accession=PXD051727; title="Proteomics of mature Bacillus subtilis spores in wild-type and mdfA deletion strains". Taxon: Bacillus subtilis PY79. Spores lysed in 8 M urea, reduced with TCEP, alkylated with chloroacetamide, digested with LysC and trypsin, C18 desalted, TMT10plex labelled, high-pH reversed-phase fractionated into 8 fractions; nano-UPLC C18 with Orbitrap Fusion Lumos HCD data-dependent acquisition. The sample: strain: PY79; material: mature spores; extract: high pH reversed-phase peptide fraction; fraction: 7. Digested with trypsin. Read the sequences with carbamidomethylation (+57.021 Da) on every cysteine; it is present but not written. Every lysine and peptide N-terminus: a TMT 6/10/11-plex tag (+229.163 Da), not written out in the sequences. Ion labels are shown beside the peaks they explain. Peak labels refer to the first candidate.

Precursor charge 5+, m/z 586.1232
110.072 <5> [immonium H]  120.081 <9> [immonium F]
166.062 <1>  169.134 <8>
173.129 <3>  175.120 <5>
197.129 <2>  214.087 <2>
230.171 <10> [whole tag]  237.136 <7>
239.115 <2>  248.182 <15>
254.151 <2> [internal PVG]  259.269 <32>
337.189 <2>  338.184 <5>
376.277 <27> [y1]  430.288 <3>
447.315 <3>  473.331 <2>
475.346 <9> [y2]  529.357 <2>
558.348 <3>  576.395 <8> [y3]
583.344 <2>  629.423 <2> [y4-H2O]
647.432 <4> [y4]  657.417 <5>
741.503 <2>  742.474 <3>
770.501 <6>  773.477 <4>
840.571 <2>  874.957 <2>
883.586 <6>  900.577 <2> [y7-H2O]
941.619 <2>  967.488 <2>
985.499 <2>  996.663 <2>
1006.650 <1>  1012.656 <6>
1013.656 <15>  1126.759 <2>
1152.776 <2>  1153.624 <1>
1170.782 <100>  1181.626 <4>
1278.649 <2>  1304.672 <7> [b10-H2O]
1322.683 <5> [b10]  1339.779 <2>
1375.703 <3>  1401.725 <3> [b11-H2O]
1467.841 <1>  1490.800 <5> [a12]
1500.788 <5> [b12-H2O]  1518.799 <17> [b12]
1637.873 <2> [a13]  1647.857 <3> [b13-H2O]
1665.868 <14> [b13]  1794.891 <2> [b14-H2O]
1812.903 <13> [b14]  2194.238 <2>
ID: VHTPHGSFETPVFM[+15.9949]PVGTLATVK (high)
Chemical formula: C129[13C]8H214N30[15N]2O36S
Precursor error: -1.1 ppm
Matched intensity: 36%
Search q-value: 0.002
Species: Bacillus subtilis
Residues whose order the peaks leave open: V1-T10, P11-V12, P15-L19
Probable co-eluting peptide: TVQVLLIR, charge 2, m/z 585.89; its peaks: y1 175.120, b2 430.288, b3 558.348, b4 657.417, y6 741.503, b5 770.501, y7 840.571, b6 883.586